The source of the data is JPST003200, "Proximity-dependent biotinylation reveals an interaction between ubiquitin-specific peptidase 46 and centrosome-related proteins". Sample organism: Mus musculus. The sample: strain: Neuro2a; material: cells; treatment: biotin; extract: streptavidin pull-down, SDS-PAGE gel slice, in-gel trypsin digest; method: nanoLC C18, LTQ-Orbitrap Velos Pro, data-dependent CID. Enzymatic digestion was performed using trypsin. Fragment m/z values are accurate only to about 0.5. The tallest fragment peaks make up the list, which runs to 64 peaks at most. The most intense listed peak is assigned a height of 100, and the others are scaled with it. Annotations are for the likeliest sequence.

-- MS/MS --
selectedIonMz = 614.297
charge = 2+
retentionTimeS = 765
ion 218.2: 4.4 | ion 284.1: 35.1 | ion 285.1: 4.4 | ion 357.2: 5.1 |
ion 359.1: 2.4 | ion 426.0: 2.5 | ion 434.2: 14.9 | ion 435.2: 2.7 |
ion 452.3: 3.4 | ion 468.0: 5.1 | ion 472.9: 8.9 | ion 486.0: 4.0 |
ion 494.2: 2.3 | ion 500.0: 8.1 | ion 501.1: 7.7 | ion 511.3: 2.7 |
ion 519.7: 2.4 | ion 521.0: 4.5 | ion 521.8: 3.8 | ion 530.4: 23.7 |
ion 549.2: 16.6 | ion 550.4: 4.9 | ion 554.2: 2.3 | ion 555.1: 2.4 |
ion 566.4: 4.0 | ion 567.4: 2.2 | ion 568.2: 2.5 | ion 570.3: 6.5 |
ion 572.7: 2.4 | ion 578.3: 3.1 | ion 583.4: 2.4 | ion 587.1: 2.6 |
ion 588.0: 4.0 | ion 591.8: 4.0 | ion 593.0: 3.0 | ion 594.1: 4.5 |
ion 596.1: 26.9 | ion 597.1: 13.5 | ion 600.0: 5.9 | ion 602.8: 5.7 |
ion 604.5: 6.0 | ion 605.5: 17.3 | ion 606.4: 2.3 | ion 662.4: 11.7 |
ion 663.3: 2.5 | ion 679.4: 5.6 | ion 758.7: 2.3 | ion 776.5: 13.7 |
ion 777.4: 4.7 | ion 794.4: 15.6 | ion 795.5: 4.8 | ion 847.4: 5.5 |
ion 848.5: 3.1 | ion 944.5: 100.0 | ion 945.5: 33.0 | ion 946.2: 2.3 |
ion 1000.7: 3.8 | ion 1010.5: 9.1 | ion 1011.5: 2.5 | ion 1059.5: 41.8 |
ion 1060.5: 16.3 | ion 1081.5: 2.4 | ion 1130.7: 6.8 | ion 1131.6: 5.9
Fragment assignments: 530.4 (b(5)), 605.5 (precursor-H2O++), 794.4 (b(7)), 434.2 (y(4)), 776.5 (b(7)-H2O), 795.5 (b(7) 13C), 435.2 (y(4) 13C), 1081.5 (b(10))
Proposed peptide: GQSEQTYSTVK (65%); FHERSHTGEK (5%); something unlisted (30%)
The evidence is split between these peptides.
Observed mass: 1226.579 Da